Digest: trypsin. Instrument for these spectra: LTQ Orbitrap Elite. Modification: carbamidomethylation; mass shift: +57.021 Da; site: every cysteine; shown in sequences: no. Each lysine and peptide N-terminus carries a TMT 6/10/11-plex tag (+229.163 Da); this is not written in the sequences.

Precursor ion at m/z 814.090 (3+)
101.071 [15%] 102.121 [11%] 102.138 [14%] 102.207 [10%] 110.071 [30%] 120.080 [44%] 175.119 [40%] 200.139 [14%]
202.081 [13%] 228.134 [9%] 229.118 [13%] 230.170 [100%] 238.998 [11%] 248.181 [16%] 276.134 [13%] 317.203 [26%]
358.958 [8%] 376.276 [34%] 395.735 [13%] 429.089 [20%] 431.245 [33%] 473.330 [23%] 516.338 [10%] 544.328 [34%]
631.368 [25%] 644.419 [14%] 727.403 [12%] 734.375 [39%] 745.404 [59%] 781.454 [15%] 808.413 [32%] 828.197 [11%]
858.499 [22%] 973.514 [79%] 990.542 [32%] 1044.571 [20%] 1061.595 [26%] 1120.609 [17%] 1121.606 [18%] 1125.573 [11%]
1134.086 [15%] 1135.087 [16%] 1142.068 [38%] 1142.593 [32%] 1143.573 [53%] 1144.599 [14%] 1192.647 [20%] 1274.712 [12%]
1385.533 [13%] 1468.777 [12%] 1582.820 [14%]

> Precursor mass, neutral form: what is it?
2439.248 Da = 3 × (m/z − 1.00728).

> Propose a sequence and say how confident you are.
SNLSNIDFQMAAEEEKR
Posterior probability: 0.99

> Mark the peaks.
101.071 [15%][Imm-Q] 102.121 [11%][?] 102.138 [14%][?] 102.207 [10%][?] 110.071 [30%][?] 120.080 [44%][Imm-F] 175.119 [40%][y(1)] 200.139 [14%][int(NL-CO)]
202.081 [13%][int(SN)] 228.134 [9%][int(NL)] 229.118 [13%][int(ID)] 230.170 [100%][whole tag] 238.998 [11%][?] 248.181 [16%][?] 276.134 [13%][int(FQ)] 317.203 [26%][b(1)]
358.958 [8%][?] 376.276 [34%][?] 395.735 [13%][y(4)^2] 429.089 [20%][?] 431.245 [33%][b(2)] 473.330 [23%][?] 516.338 [10%][a(3)] 544.328 [34%][b(3)]
631.368 [25%][?] 644.419 [14%][?] 727.403 [12%][?] 734.375 [39%][y(10)^2] 745.404 [59%][b(5)] 781.454 [15%][?] 808.413 [32%][parent-NH3^3] 828.197 [11%][?]
858.499 [22%][?] 973.514 [79%][b(7)] 990.542 [32%][y(6)] 1044.571 [20%][?] 1061.595 [26%][?] 1120.609 [17%][?] 1121.606 [18%][?] 1125.573 [11%][?]
1134.086 [15%][?] 1135.087 [16%][?] 1142.068 [38%][?] 1142.593 [32%][?] 1143.573 [53%][?] 1144.599 [14%][?] 1192.647 [20%][?] 1274.712 [12%][?]
1385.533 [13%][?] 1468.777 [12%][?] 1582.820 [14%][?]

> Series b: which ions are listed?
b1, b2, b3, b5 and b7.

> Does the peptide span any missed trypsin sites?
1: after K16.

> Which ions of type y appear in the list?
y1, y4, y6 and y10.